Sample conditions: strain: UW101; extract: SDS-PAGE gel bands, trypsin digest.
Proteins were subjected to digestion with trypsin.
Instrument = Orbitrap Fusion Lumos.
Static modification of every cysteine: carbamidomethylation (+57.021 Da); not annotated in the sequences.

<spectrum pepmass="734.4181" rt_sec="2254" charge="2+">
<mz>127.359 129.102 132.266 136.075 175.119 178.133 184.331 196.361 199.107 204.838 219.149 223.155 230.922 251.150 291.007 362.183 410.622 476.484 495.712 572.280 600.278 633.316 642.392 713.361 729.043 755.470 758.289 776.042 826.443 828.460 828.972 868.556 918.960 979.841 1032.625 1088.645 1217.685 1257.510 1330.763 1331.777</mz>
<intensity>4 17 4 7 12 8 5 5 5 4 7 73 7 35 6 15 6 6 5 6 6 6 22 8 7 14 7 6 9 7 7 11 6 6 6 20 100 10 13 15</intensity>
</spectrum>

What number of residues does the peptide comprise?
A total of 13 residues.

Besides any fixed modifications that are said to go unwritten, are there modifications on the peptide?
None.

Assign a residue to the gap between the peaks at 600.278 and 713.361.
The gap equals 113.083 and corresponds to leucine or isoleucine (L/I), which has a residue mass of 113.084.

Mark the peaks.
y1 +R at 175.119, y6 at 642.392, y7 +I at 755.470, y8 +L at 868.556, y10 +GY at 1088.645, y11 +E at 1217.685, y12 +I at 1330.763, b2 +HI at 251.150, b5 +EGY at 600.278, b6 +L at 713.361, b7 +I at 826.443, b3-18 at 362.183, a2 at 223.155, a5 at 572.280, internal-PT at 199.107, immonium Y at 136.075, y12 iso1 at 1331.777

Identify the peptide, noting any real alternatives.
{"HIEGYLIGPTIVR": "99%"}

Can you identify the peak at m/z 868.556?
The ion y8 gives the peak at m/z 868.556; it corresponds to the last 8 residues (LIGPTIVR), charge 1+.

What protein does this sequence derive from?
Uncharacterized protein (Fjoh_2016, A5FIC0), residues 157 to 169.